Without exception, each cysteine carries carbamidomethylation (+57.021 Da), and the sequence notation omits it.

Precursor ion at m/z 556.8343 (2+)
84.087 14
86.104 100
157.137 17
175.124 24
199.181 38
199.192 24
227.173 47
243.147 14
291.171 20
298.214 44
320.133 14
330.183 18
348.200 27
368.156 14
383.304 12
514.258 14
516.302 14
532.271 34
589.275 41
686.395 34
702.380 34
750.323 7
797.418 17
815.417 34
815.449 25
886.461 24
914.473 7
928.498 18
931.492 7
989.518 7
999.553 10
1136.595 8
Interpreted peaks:
y3 +SGK: 291.171
y4 +G: 348.200
y6 +PS: 532.271
y7 +G: 589.275
y8 +L: 702.380
y9 +L: 815.449
y11 +IA: 999.553
b2 +LI: 227.173
b3 +A: 298.214
y4-18: 330.183
y6-18: 514.258
a2: 199.181
Proposed peptides: {"LIALLGPSGSGK": "almost certain"}
Modifications: none; Matched intensity: 46%; Backbone bonds with an ion: 8 of 11; Taxon: Helicobacter pylori; Observed mass: 1111.654 Da; Order not shown by the fragments: P7-S8, S10-K12

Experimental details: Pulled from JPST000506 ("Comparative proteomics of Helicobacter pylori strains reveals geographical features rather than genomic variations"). Sample details: organism: Helicobacter pylori. Proteins were subjected to digestion with trypsin.